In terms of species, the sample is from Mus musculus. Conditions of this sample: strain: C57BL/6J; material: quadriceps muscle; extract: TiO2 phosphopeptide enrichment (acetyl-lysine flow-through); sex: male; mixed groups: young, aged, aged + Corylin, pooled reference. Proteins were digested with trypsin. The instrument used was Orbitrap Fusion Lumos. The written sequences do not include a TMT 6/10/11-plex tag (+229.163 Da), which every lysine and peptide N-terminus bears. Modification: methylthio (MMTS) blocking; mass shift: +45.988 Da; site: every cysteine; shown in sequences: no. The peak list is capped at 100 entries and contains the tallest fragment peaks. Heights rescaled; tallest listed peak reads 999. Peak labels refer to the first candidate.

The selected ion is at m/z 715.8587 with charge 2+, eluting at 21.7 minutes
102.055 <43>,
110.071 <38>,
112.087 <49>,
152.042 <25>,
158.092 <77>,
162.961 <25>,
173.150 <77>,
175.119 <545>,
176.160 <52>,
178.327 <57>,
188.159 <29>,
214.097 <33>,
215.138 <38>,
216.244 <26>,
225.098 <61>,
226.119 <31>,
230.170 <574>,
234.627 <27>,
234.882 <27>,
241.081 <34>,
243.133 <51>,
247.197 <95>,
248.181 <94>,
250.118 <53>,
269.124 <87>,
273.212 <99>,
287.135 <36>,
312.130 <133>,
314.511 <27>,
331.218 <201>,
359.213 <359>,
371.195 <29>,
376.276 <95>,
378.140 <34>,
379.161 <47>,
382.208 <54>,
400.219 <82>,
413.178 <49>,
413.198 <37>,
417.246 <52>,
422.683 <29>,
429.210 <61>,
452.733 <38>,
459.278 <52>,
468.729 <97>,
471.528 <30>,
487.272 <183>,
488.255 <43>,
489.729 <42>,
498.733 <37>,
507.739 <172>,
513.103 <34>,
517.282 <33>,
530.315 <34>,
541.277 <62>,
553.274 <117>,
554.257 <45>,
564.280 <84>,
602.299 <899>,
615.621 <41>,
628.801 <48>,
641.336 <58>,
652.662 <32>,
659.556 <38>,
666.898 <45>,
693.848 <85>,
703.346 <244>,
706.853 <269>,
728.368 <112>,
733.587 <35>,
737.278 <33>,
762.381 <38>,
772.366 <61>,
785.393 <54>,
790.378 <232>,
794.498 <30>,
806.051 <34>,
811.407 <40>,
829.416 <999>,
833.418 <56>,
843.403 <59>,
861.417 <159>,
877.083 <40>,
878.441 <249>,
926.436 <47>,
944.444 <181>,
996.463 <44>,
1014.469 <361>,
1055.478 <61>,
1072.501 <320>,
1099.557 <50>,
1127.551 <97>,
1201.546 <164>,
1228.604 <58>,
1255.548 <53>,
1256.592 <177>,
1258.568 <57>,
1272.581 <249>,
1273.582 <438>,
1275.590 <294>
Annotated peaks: y(1) +R at 175.119 | y(3) +LE at 417.246 | y(5) +AH(ox) at 641.336 | y(6) +S at 728.368 | y(7) +T at 829.416 | y(8) +D at 944.444 | y(9) +Q at 1072.501 | b(1) +E at 359.213 | b(2) +Q at 487.272 | b(3) +D at 602.299 | b(4) +T at 703.346 | b(5) +S at 790.378 | b(6) +A at 861.417 | b(7) +H(ox) at 1014.469 | b(7)(2+) at 507.739 | b(8) +L at 1127.551 | b(8)(2+) at 564.280 | b(9) +E at 1256.592 | b(9)(2+) at 628.801 | y(1)-NH3 at 158.092 | y(2)-NH3 at 287.135 | y(3)-NH3 at 400.219 | y(4)-NH3 at 553.274 | y(7)-H2O at 811.407 | y(8)-H2O at 926.436 | y(9)-NH3 at 1055.478 | b(5)-H2O at 772.366 | b(6)-H2O at 843.403 | b(7)-H2O at 996.463 | b(7)-H2O(2+) at 498.733 | a(1) at 331.218 | a(2) at 459.278 | a(5) at 762.381 | a(6) at 833.418 | a(8) at 1099.557 | a(9) at 1228.604 | precursor-H2O(2+) at 706.853 | LE-CO internal at 215.138 | AH(ox) internal at 225.098 | LE internal at 243.133 | SAH(ox) internal at 312.130 | TSAH(ox) internal at 413.178 | imm. E at 102.055 | imm. H at 110.071 | imm. R-NH3 at 112.087 | intact tag at 230.170
Best match: EQDTSAH(ox)LER (prob. 90%)
PTMs: oxidation on H7
Formula: C55[13C]4H96N17[15N]O23
Mass error: +2.0 ppm
Bonds covered: 9 of 9
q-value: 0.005
Observed mass: 1429.703 Da